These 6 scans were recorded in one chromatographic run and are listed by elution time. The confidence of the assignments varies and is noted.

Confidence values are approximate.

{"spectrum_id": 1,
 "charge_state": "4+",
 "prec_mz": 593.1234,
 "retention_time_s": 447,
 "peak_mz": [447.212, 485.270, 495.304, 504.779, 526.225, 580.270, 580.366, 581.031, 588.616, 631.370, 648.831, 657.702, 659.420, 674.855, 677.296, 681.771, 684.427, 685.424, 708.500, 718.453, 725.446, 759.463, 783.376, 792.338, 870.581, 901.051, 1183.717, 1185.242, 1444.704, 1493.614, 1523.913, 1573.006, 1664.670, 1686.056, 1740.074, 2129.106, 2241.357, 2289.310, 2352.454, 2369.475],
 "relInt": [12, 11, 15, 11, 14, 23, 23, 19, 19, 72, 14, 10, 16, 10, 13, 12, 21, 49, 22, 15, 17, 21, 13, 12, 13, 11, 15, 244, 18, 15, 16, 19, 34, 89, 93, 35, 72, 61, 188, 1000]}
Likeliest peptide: KALKKDLKEKAKTKKPGTKTK, fairly confident
PTMs: none; Monoisotopic mass: 2368.4893 Da; Protein's organism: Rattus norvegicus; Precursor neutral mass: 2368.464 Da
Fragment ions: 580.37 = b15(3+), 588.62 = precursor-H2O(4+), 631.37 = y6, 684.43 = b6, 759.46 = y7, 901.05 = y16(2+), 1185.24 = precursor(2+), 1573.01 = y14, 1686.06 = y15, 2241.36 = y20, 2369.48 = precursor

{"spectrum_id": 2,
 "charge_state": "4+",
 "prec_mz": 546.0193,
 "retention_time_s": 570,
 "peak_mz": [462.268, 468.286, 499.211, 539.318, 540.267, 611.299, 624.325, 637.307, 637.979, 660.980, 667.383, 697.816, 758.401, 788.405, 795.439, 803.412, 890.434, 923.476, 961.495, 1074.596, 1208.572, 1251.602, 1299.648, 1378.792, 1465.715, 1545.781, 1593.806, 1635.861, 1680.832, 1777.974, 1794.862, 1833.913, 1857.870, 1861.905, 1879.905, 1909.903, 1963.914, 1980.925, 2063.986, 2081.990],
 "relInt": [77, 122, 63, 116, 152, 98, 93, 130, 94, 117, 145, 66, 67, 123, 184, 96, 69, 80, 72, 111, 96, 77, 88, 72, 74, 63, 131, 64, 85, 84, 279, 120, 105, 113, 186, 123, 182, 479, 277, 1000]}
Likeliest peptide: VTADNSKEKESRFPSKSSPS, leaning
Precursor neutral mass: 2180.048 Da
Fragment ions: 540.27 = y10(2+), 637.31 = y17(3+), 660.98 = y18(3+), 788.41 = y14-H2O(2+), 1208.57 = y11, 1465.72 = y13, 1593.81 = y14, 1680.83 = y15, 1794.86 = y16, 1909.90 = y17, 1963.91 = y18-NH3, 1980.93 = y18, 2063.99 = y19-H2O, 2081.99 = y19

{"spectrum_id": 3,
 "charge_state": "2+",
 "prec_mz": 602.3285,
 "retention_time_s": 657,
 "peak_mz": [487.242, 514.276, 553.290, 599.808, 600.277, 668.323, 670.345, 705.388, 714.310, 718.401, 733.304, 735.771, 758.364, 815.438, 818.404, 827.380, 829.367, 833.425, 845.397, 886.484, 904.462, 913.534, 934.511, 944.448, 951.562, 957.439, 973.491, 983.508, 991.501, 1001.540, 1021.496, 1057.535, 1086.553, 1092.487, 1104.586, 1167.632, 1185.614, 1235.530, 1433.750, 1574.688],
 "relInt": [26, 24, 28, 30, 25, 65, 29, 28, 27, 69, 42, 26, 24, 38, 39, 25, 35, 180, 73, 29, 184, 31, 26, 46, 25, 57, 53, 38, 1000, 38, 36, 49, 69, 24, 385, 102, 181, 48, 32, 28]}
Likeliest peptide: VLSADDKTNIK, confident
PTMs: none; Monoisotopic mass: 1202.6507 Da; Protein's organism: Rattus norvegicus; Precursor neutral mass: 1202.642 Da
Fragment ions: 487.24 = y9-H2O(2+), 718.40 = y6, 833.43 = y7, 904.46 = y8, 944.45 = b9, 973.49 = y9-H2O, 991.50 = y9, 1057.54 = b10, 1086.55 = y10-H2O, 1104.59 = y10

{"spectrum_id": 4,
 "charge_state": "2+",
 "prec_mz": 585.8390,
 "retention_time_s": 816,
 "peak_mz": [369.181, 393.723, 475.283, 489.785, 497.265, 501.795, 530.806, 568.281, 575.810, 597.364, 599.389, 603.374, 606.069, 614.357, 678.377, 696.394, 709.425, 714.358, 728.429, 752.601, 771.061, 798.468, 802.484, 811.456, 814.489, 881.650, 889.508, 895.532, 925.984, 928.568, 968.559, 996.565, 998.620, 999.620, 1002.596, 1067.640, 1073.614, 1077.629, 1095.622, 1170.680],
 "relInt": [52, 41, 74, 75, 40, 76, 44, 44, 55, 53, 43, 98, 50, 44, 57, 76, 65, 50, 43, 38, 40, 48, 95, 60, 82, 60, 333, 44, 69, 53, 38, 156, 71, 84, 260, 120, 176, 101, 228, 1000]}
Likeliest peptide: PAISQAKKATVG, confident
PTMs: none; Monoisotopic mass: 1169.6768 Da; Protein's organism: Rattus norvegicus; Precursor neutral mass: 1169.663 Da
Fragment ions: 475.28 = y5, 489.79 = b10-H2O(2+), 497.27 = b5, 501.80 = y10(2+), 603.37 = y6, 678.38 = b7-H2O, 696.39 = b7, 802.48 = y8, 889.51 = y9, 895.53 = b9, 996.57 = b10, 1002.60 = y10, 1067.64 = a11, 1073.61 = y11, 1077.63 = b11-H2O, 1095.62 = b11, 1170.68 = precursor

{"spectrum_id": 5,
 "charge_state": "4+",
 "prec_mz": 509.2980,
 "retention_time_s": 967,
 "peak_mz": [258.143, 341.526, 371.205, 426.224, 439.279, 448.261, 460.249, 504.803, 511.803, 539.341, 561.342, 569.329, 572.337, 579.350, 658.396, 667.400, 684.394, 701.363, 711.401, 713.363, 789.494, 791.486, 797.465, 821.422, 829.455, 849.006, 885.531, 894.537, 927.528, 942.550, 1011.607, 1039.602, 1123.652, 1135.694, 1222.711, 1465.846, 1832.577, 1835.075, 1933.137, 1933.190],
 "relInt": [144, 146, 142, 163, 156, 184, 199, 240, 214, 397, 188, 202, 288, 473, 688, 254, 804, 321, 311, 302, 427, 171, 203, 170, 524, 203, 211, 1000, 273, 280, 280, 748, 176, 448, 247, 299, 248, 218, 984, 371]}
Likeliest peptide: TPGSLLKDSKIPISIKHLS, fairly confident
PTMs: none; Monoisotopic mass: 2033.1885 Da; Precursor neutral mass: 2033.163 Da
Fragment ions: 258.14 = GSL internal, 504.80 = precursor-H2O(4+), 539.34 = PISIK internal, 569.33 = b6, 579.35 = y5-H2O, 667.40 = y6-NH3, 684.39 = y6, 797.47 = y7, 894.54 = y8, 1123.65 = b11-NH3, 1135.69 = y10, 1222.71 = y11, 1465.85 = y13, 1933.14 = y18

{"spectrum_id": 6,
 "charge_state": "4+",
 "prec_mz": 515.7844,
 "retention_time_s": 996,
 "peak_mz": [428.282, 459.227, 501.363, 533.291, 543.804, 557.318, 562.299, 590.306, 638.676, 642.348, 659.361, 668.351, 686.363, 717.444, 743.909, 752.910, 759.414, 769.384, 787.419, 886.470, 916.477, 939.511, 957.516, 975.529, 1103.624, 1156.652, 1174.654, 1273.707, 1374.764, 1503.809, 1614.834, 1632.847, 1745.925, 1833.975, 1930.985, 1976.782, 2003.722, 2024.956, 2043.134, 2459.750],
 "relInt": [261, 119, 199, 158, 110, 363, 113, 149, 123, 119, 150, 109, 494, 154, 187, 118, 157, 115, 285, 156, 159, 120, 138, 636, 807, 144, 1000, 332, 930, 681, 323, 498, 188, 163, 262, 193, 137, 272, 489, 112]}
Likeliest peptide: KVSIEETVAKEEESLKLK, confident
PTMs: none; Monoisotopic mass: 2059.1413 Da; Protein's organism: Rattus norvegicus; Precursor neutral mass: 2059.108 Da
Fragment ions: 428.28 = b4, 501.36 = y4, 543.80 = y9-NH3(2+), 557.32 = b5, 638.68 = b17(3+), 668.35 = b6-H2O, 686.36 = b6, 717.44 = y6, 743.91 = y13-NH3(2+), 759.41 = a7, 769.38 = b7-H2O, 787.42 = b7, 886.47 = b8, 939.51 = b9-H2O, 957.52 = b9, 975.53 = y8, 1103.62 = y9, 1156.65 = y10-H2O, 1174.65 = y10, 1273.71 = y11, 1374.76 = y12, 1503.81 = y13, 1614.83 = y14-H2O, 1632.85 = y14, 1745.93 = y15

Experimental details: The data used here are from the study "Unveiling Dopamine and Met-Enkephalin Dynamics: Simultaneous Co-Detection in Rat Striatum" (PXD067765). Species of origin: Rattus norvegicus. Sample details: material: striatal slice releasate; extract: C18 microbead capture. No protease was added before measurement. For these measurements the instrument was timsTOF Pro 2.